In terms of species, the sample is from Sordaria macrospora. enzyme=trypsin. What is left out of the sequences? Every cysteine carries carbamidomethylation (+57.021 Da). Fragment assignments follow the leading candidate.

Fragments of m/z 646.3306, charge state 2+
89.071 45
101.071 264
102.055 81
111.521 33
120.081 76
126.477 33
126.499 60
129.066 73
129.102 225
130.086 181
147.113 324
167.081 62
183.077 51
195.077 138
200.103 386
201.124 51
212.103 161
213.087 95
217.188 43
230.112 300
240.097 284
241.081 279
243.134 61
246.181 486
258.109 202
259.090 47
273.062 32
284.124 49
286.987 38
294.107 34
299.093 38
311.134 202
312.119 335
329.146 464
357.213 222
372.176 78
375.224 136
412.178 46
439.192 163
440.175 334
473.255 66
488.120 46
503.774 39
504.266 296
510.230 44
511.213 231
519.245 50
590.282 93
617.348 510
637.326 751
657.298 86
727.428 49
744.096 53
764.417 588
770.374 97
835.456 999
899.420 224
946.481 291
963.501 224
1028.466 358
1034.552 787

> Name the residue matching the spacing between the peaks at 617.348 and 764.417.
Gap: 147.069 | Match: phenylalanine (F) | Residue mass: 147.068

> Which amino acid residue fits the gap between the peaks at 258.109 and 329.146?
The spacing of 71.037 matches alanine (A), whose residue mass is 71.037.

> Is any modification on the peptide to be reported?
Modifications to report: none.

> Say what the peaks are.
147.11 -> y1, 246.18 -> y2, 375.22 -> y3, 504.27 -> y4, 617.35 -> y5, 764.42 -> y6, 835.46 -> y7, 1034.55 -> y9, 258.11 -> b2, 329.15 -> b3, 129.10 -> y1-H2O, 130.09 -> y1-NH3, 357.21 -> y3-H2O, 946.48 -> y8-NH3, 473.26 -> y8-H2O²⁺, 240.10 -> b2-H2O, 241.08 -> b2-NH3, 311.13 -> b3-H2O, 312.12 -> b3-NH3, 439.19 -> b4-H2O, 440.18 -> b4-NH3, 510.23 -> b5-H2O, 511.21 -> b5-NH3, 657.30 -> b6-H2O, 899.42 -> b8-H2O, 1028.47 -> b9-H2O, 101.07 -> a1, 230.11 -> a2, 637.33 -> precursor-H2O²⁺, 200.10 -> int. AQ, 243.13 -> int. LE, 259.09 -> int. EE, 372.18 -> int. LEE, 519.25 -> int. FLEE, 102.06 -> imm E, 120.08 -> imm F

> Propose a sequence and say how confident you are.
1) QEAQAFLEEVK | 0.99

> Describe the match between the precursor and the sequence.
The m/z should be 646.3301 in theory, so the error is +0.8 ppm.

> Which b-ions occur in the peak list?
b2 and b3.

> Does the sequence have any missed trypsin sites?
Zero.